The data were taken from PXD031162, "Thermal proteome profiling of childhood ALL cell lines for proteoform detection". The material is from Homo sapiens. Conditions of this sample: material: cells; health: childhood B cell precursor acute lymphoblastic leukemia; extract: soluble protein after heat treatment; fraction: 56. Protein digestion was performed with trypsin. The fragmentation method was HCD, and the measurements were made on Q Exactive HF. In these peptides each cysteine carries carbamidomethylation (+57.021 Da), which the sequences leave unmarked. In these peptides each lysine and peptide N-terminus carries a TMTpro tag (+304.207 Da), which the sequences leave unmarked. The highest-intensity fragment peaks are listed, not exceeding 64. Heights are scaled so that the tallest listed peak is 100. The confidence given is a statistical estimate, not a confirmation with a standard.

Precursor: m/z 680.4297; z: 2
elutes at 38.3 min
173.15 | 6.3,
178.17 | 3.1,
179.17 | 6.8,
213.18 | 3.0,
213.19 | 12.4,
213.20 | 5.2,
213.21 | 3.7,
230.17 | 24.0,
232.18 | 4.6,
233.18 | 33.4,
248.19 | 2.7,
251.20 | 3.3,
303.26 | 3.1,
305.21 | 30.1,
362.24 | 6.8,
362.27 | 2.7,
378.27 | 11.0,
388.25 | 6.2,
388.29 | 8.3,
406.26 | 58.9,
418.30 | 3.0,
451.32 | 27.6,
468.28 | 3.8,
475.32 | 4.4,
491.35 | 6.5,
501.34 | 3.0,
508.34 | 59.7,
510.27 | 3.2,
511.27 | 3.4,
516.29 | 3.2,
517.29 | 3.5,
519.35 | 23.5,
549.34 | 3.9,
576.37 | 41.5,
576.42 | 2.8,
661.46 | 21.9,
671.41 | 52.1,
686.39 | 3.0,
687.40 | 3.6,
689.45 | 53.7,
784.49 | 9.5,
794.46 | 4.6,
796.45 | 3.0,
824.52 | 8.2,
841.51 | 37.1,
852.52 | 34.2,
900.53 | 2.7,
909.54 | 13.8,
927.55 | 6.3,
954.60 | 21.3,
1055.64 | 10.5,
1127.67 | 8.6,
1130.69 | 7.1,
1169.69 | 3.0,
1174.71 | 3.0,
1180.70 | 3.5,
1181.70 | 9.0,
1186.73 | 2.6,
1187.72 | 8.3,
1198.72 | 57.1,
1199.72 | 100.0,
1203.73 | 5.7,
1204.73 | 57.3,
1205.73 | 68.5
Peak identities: cleaved tag at 305.21, a1 at 378.27, b1 at 406.26, y1 at 451.32, a2 at 491.35, b2-18 at 501.34, y2 at 508.34, b2 at 519.35, b3 at 576.37, a4 at 661.46, y3 at 671.41, b4 at 689.45, y4 at 784.49, a5 at 824.52, y5 at 841.51, b5 at 852.52, b6 at 909.54, y6 at 954.60
What it could be: {"TLGLYGK": "probable, 90%", "TLGIYGK": "outside chance, 10%"}
These differ only by I and L, which have the same mass.
Mass error: +2.2 ppm
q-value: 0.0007
Measured neutral mass: 1358.845 Da